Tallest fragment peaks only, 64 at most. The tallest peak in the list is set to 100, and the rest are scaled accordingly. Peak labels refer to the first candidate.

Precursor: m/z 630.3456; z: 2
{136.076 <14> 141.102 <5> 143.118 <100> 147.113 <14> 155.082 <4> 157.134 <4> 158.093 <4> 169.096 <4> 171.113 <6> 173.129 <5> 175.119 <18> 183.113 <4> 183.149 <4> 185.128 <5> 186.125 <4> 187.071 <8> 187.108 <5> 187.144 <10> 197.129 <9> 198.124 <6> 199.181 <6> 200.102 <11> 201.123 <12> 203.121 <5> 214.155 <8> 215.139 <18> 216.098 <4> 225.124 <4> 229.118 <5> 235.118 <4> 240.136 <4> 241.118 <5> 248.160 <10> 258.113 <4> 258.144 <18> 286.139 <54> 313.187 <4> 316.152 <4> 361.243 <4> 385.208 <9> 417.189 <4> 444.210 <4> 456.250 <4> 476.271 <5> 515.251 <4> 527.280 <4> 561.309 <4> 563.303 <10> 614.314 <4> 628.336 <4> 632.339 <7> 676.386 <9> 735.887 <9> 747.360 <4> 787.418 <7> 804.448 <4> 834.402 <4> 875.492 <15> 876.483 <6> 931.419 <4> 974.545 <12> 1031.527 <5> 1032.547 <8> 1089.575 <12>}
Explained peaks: a1 at 143.12; y1 at 147.11; b1 at 171.11; internal LS-CO at 173.13; internal LS-H2O at 183.11; internal IT-CO at 187.14; internal IT-H2O at 197.13; internal AQ at 200.10; internal LS at 201.12; internal IT at 215.14; internal DI at 229.12; y2 at 248.16; a2 at 258.14; b2 at 286.14; internal AQL at 313.19; internal LSD at 316.15; y3 at 361.24; b3 at 385.21; internal QLSD at 444.21; b4 at 456.25; y4 at 476.27; y5 at 563.30; y6 at 676.39; y7-NH3 at 787.42; y7 at 804.45; y9 at 974.55; y10 at 1089.58
Top candidate: [Carbamidomethyl]-LDVAQLSDITK
ID confidence: 85%
Could also be: something unlisted, probability 15%
Mods: carbamidomethylation on the N-terminus
Theoretical neutral mass: 1258.6769 Da
Error: -0.2 ppm
Taxon: Cupriavidus metallidurans
Observed mass: 1258.677 Da
Stretches of unproven order: none

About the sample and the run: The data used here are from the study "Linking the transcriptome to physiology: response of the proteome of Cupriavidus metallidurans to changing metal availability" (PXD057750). This sample is of Cupriavidus metallidurans CH34 origin. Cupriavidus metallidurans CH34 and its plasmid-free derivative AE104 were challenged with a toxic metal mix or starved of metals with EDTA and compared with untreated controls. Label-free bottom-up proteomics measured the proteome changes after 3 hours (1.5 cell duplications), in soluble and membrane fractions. Experimental condition: medium: Tris-buffered mineral salt medium with sodium gluconate. Protease: trypsin. Data were collected with HCD fragmentation on Orbitrap Exploris 480.